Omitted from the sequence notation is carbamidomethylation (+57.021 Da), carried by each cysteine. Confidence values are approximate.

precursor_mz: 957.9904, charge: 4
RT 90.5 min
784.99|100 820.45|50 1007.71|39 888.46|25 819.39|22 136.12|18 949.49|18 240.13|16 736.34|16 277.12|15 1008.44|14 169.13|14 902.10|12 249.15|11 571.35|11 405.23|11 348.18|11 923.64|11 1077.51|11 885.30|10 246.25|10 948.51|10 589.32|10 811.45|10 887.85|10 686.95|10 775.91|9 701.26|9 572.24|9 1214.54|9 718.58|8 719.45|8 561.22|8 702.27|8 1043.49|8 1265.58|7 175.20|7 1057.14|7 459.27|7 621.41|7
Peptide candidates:
1) QYIAIM(ox)PGDYQGTVYVPAAPGSLTLYGTGEKPIDVK: 90%
Modifications: oxidation on M6 | Formula: C175H270N40O54S | Calculated monoisotopic mass: 3827.9332 Da | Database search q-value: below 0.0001
Ion assignments: y2 (246.25) | y5 (571.35) | y10 (1043.49) | y18 2+ (923.64) | y20 2+ (1007.71) | y21 2+ (1057.14) | b3 (405.23) | b5 (589.32) | b6 (736.34) | b4-NH3 (459.27) | y24-H2O 3+ or y24-NH3 3+ (820.45) | y26 3+ or y17 2+ (887.85) | immonium Y (136.12)

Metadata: Organism of origin: Salmonella phage SPN3US. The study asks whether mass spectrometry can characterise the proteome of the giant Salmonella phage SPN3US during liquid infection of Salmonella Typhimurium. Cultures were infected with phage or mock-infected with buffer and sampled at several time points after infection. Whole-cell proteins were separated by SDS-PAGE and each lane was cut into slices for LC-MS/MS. Conditions of this sample: material: cells; medium: M9CA medium with glucose. Digestion protease: trypsin. Mass spectrometer used: Orbitrap Fusion Lumos. Low-resolution MS/MS; allow 0.5 m/z on fragment masses.